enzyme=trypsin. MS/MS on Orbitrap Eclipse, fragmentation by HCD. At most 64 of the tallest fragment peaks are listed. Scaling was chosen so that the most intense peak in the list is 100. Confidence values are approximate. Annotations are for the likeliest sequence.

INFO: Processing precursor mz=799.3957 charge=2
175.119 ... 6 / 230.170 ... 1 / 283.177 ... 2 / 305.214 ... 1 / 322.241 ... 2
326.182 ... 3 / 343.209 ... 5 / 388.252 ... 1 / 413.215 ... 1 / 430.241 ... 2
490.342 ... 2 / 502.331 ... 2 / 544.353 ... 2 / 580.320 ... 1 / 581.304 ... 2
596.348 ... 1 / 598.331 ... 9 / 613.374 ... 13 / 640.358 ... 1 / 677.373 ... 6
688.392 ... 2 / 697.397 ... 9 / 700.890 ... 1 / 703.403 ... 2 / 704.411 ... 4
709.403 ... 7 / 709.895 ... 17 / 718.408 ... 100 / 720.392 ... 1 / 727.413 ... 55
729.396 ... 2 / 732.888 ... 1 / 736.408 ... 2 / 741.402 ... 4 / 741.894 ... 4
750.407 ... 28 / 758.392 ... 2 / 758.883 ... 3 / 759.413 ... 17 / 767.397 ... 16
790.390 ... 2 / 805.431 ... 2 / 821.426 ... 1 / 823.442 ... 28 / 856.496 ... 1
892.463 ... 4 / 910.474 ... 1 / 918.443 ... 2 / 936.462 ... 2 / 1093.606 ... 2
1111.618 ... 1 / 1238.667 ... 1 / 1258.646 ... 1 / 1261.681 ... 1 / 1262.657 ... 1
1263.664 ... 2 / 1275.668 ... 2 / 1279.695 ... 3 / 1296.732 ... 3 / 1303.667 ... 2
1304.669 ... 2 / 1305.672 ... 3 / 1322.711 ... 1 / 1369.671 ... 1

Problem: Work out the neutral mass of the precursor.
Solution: 1596.777 Da, i.e. (m/z − 1.00728) × 2.

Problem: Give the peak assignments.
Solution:
y1: 175.12
whole tag: 305.21
y3-NH3: 326.18
y3: 343.21
y4-NH3: 413.22
y4: 430.24
b2-CH4SO: 544.35
y6-H2O: 580.32
y6-NH3: 581.30
y6: 598.33
b3-H3PO4: 677.37
precursor-H3PO4^2: 750.41
precursor-CH4SO^2: 767.40
precursor-H2O^2: 790.39
y8-H2O: 805.43
y8: 823.44
y9-H3PO4: 892.46
b5-CH4SO: 936.46

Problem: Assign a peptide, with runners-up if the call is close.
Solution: [TMTpro]-M[Oxidation]RS[Phospho]PQPASPAR (prob. 0.99)